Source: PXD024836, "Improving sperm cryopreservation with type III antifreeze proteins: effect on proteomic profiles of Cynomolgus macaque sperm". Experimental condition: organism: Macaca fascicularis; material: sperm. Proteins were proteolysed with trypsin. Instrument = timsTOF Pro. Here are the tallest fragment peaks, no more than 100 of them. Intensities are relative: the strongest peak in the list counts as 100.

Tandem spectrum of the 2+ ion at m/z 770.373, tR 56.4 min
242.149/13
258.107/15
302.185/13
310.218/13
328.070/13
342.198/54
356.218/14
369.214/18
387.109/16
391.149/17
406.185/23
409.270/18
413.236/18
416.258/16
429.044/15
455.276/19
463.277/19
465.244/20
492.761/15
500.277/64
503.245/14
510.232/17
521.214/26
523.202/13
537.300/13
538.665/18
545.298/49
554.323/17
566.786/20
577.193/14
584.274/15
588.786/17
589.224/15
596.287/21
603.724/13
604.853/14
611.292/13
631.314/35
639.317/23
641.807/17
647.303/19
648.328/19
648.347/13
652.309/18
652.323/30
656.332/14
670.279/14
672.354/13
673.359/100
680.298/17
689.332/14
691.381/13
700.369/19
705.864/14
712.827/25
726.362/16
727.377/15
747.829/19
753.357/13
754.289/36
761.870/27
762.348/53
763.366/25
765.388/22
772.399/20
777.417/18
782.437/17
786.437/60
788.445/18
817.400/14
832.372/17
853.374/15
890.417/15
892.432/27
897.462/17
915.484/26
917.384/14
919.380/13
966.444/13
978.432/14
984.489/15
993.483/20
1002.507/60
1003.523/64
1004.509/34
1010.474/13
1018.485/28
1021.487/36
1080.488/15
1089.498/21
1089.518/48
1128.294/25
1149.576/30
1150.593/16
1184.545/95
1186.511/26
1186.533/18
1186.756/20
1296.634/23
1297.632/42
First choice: DQFFSELQEIQR
Reliability: very strong
Share of listed intensity explained: 21%; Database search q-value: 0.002; Measured neutral mass: 1538.731 Da
Interpreted peaks: [(416.258, "y3 +IQR"), (545.298, "y4 +E"), (673.359, "y5 +Q"), (786.437, "y6 +L"), (915.484, "y7 +E"), (1002.507, "y8 +S"), (1149.576, "y9 +F"), (1296.634, "y10 +F"), (754.289, "b6"), (656.332, "y5-NH3"), (897.462, "y7-H2O"), (984.489, "y8-H2O"), (492.761, "y8-H2O++"), (566.786, "y9-NH3++"), (510.232, "QFFS internal")]